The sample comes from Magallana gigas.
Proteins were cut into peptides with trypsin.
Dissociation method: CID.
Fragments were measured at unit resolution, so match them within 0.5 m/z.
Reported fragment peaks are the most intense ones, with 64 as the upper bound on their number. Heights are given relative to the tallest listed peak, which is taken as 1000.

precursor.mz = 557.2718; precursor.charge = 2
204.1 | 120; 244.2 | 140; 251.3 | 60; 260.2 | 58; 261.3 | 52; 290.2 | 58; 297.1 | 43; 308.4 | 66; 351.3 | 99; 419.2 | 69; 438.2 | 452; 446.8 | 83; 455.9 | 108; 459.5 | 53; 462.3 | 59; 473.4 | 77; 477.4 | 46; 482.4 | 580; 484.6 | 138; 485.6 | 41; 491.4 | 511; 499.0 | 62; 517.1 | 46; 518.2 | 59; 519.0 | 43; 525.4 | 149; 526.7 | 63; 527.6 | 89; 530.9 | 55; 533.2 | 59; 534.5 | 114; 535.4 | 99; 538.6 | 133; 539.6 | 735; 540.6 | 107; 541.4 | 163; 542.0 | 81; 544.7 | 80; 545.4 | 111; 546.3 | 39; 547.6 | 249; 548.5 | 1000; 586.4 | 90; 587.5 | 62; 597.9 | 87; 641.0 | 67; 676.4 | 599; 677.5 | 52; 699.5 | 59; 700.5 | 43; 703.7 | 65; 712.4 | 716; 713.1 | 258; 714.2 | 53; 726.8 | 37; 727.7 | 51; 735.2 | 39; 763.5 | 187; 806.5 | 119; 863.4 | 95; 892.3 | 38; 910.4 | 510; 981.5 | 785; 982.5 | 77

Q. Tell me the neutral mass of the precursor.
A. Neutral mass: 1112.529 Da; formula: (m/z − 1.00728) × 2.

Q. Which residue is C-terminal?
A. Asparagine [N].

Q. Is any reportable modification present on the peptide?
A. Yes. On the peptide: oxidation on M9.

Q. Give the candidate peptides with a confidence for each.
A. HLGPGTLSM(+15.99)AN
Confidence: 99%

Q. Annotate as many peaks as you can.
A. 204.1 [y2+], 251.3 [b2+], 290.2 [b3-H2O+], 351.3 [y3+], 438.2 [y4+], 455.9 [b9++], 462.3 [b5+], 491.4 [b10++], 533.2 [y5-H2O+], 545.4 [b6-H2O+], 546.3 [b6-H2O+ 13C], 548.5 [p-H2O++], 676.4 [b7+], 677.5 [b7+ 13C], 763.5 [b8+], 806.5 [y8+], 863.4 [y9+], 910.4 [b9+], 981.5 [b10+], 982.5 [b10+ 13C]

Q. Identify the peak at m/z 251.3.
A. Ion b2+ is the peak at m/z 251.3: the first 2 residues (HL), charge 1+.

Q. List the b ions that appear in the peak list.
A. b2, b5, b7, b8, b9 and b10.